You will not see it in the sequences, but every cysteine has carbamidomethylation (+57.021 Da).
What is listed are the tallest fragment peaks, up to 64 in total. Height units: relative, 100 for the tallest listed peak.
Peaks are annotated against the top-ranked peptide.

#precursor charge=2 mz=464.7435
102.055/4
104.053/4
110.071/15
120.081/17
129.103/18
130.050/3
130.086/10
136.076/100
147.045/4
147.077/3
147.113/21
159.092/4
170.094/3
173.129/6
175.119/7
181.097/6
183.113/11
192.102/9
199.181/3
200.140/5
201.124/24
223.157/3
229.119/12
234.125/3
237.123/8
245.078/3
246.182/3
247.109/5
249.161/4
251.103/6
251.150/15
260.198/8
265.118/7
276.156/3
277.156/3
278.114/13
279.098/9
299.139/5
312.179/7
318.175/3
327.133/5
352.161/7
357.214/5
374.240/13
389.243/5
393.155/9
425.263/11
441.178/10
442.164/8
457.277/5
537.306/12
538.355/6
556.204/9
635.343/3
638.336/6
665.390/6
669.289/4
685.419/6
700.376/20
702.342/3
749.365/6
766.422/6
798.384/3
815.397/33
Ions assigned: y1+ +K (147.113), y2+ +I (260.198), y3+ +N (374.240), y4+ +Y (537.306), y5+ +Y (700.376), y6+ +D (815.397), b2+ +ID (229.119), b5+ +YYN (669.289), y1-H2O+ (129.103), y1-NH3+ (130.086), y3-NH3+ (357.214), a2+ (201.124), internal DY-CO (251.103), internal YN (278.114), internal DY (279.098), internal YY-CO (299.139), internal YY (327.133), internal YYN (441.178), internal DYY (442.164), internal DYYN (556.204), imm Y (136.076)
Potential peptides:
1. IDYYNIK (prob. 0.99)
Mods: none | Chemical formula: C44H65N9O13 | Precursor mass error: +2.4 ppm | Matched intensity: 58% | Measured neutral mass: 927.472 Da

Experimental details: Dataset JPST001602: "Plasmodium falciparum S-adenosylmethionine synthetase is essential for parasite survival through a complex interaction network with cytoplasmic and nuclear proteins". Experimental condition: organism: Plasmodium falciparum; strain: NF54; extract: streptavidin pull-down of biotinylated proteins; method: nanoLC-MS/MS Orbitrap Exploris 480 DDA positive mode. The proteins underwent trypsin digestion. Dissociation method: HCD.